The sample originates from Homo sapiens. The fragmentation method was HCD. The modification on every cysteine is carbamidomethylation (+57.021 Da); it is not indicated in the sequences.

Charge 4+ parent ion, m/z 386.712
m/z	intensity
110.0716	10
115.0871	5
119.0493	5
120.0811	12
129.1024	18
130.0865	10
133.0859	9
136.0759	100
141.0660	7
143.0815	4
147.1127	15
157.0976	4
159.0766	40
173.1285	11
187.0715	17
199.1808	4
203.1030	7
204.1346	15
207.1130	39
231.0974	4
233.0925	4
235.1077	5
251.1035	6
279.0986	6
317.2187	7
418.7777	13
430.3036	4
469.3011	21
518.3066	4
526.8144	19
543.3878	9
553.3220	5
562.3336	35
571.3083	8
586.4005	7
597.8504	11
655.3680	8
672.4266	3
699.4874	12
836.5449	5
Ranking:
* AYDAADTHLRILGK [99%]
Calculated monoisotopic mass: 1542.8154 Da; Cleavages seen: 12 of 13; Protein match: Guanidinoacetate N-methyltransferase (GAMT, Q14353); Residues: 26-39; Protein's organism: Homo sapiens; Neutral mass: 1542.819 Da
Peak assignments: Imm-H = 110.0716, AA-CO internal = 115.0871, y_1-H2O = 129.1024, y_1-NH3 = 130.0865, Imm-Y = 136.0759, AA internal = 143.0815, y_1 = 147.1127, DA-CO internal = 159.0766, DA internal = 187.0715, y_2 = 204.1346, a_2 = 207.1130, b_2 = 235.1077, YD-CO internal = 251.1035, YD internal = 279.0986, y_3 = 317.2187, y_7(2+) = 418.7777, y_4 = 430.3036, y_8(2+) = 469.3011, y_9-NH3(2+) = 518.3066, y_9(2+) = 526.8144, y_10-H2O(2+) = 553.3220, y_10(2+) = 562.3336, y_5 = 586.4005, y_11(2+) = 597.8504, y_12(2+) = 655.3680, y_6 = 699.4874, y_7 = 836.5449